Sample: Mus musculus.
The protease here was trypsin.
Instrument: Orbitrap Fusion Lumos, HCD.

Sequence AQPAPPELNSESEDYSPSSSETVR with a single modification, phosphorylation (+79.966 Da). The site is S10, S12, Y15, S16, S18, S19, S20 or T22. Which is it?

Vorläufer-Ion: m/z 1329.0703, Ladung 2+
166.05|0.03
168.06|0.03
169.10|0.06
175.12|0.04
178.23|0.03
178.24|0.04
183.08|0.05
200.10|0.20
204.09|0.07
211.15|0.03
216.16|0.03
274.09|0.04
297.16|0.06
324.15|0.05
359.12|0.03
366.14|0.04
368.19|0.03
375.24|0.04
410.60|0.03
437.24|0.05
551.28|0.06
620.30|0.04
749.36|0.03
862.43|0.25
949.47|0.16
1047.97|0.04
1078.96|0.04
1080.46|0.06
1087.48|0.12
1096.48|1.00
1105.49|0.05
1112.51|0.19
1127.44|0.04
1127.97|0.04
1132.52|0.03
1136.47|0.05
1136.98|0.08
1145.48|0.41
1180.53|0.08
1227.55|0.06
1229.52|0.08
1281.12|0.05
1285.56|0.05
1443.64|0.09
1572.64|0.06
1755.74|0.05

S10 carries the modification: AQPAPPELNS[+79.9663]ESEDYSPSSSETVR. y13 at 1443.64 and y14 at 1572.64 can be explained by S10 but not by S12. The evidence from y10 at 1112.51, y13 at 1443.64 and y14 at 1572.64 fits S10 and not Y15. Putting the modification on S10 matches y9 at 949.47, y10 at 1112.51 and y13 at 1443.64; putting it on S16 does not.

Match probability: 90%
Other contenders: AQPAPPELNSES[+79.9663]EDYSPSSSETVR 10%
Explained peaks, taking the likeliest candidate:
- internal PA, 169.10
- y1, 175.12
- b2-NH3, 183.08
- b2, 200.10
- b3, 297.16
- internal PPE, 324.15
- b4, 368.19
- y3, 375.24
- internal PPEL, 437.24
- internal PPELN, 551.28
- y8, 862.43
- y9, 949.47
- y19-H3PO4 2+, 1047.97
- y20-H3PO4 2+, 1096.48
- y10, 1112.51
- y20-H2O 2+, 1136.47
- y20-NH3 2+, 1136.98
- y20 2+, 1145.48
- y22-H3PO4 2+, 1180.53
- y11, 1227.55
- y22 2+, 1229.52
- y13, 1443.64
- y14, 1572.64
- y16-H3PO4, 1755.74